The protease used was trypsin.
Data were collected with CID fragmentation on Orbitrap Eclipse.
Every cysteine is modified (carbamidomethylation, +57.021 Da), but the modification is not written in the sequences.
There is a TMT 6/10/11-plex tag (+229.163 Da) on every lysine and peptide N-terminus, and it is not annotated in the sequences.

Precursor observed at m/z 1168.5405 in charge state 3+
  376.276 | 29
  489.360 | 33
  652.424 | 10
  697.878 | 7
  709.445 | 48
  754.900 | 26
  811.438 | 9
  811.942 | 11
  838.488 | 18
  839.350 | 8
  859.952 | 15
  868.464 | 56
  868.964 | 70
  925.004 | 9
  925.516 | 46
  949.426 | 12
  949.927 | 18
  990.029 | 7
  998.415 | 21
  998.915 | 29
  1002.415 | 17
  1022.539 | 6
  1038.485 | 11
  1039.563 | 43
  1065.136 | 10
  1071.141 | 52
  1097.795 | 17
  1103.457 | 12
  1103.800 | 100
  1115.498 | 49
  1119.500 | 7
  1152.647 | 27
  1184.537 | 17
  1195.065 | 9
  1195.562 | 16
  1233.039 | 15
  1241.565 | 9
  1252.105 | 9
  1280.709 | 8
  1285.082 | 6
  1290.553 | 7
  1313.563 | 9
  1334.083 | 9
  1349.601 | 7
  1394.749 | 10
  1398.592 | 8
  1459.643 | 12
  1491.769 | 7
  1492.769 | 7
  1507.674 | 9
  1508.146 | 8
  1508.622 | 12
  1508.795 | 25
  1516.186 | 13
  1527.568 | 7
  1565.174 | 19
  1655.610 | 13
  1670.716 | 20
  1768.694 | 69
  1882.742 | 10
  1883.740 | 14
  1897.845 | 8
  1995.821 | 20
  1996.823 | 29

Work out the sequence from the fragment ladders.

Precursor (3+) at m/z 1168.5405: neutral mass 3502.600 Da.

y ions in order from the C-terminus, measured from water plus a proton (19.018):
y1 376.276: +357.258 = K(+229.16)
y2 489.360: +113.084 = L/I
y3 652.424: +163.064 = Y
y4 709.445: +57.021 = G
y5 838.488: +129.043 = E
y6 925.516: +87.028 = S
y7 1039.563: +114.047 = N
y8 1152.647: +113.084 = L/I
y9 1280.709: +128.062 = Q
y10 1394.749: +114.040 = N
y11 1508.795: +114.046 = N
Beyond the last y ion, up to the whole peptide (MH+): 1994.81 = a gap, not read here

b ladder (N-terminus first), start = proton (1.007):
b? 839.350: +838.343 = a gap, not read here
b? 1002.415: +163.065 = Y
b? 1115.498: +113.083 = L/I
b? 1655.610: +540.112 = a gap, not read here
b? 1768.694: +113.084 = L/I
b? 1882.742: +114.048 = N
b? 1995.821: +113.079 = L/I

Combined: [838.343 Da]YL[540.112 Da]LNLNNQLNSEGYLK. These steps give only the mass of each gap. Read L as L or I.

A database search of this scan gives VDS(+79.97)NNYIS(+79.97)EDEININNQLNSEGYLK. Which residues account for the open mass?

(+229.16)-VDS(+79.97)NN weighs 838.343, for the gap of 838.343.
S(+79.97)EDE weighs 540.110, for the gap of 540.112.
Peptide mass: 3502.595 Da (calculated).

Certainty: fairly confident
Competing matches: VDSNNY(+79.97)IS(+79.97)EDEININNQLNSEGYLK (doubtful)
Peak annotations (best match): 868.96: y13++ 13C; 1768.69: b12; 868.46: y13++; 1115.50: b7; 709.45: y4; 925.52: y6; 1039.56: y7; 489.36: y2; 1996.82: b14 13C; 376.28: y1; 1152.65: y8; 754.90: y11++; 1508.80: y11; 1670.72: b12-H3PO4; 1995.82: b14; 838.49: y5; 1002.42: b6; 1195.56: y18++ 13C; 859.95: y13-NH3++; 1883.74: b13 13C; 1655.61: b11; 811.94: y12++ 13C; 1882.74: b13; 652.42: y3; 1394.75: y10; 1195.07: y18++; 811.44: y12++; 925.00: y14++; 1313.56: b9-H3PO4; 1280.71: y9; 1897.85: b14-H3PO4; 839.35: b5; 697.88: y10++; 1492.77: y11-NH3 13C; 1491.77: y11-NH3; 1022.54: y7-NH3